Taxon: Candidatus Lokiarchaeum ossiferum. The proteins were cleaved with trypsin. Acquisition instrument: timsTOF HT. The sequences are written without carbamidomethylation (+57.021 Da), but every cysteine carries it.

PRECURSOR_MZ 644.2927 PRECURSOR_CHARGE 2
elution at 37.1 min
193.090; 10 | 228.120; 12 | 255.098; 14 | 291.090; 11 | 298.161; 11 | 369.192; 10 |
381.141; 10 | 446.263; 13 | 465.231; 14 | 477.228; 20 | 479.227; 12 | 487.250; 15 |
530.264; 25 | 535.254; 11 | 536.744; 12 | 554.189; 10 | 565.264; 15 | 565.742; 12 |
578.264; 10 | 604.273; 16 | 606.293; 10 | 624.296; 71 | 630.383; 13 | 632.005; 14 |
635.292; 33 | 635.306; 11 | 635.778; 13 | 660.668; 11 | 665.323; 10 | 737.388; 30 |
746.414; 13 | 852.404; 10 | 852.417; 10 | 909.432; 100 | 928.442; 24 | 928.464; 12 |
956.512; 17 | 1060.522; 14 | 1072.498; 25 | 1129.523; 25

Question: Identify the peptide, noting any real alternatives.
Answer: GTGYGDIFDSQK, probability 0.99

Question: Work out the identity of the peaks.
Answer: y4 at 477.228, y5 at 624.296, y6 at 737.388, y6++ at 369.192, y7 at 852.404, y8 at 909.432, y9 at 1072.498, y9++ at 536.744, y10 at 1129.523, y10++ at 565.264, y5-H2O at 606.293, p-H2O++ at 635.292, p-NH3++ at 635.778

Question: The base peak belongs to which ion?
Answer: The annotation at m/z 909.432 is y8, which stands for the last 8 residues (GDIFDSQK), charge 1+.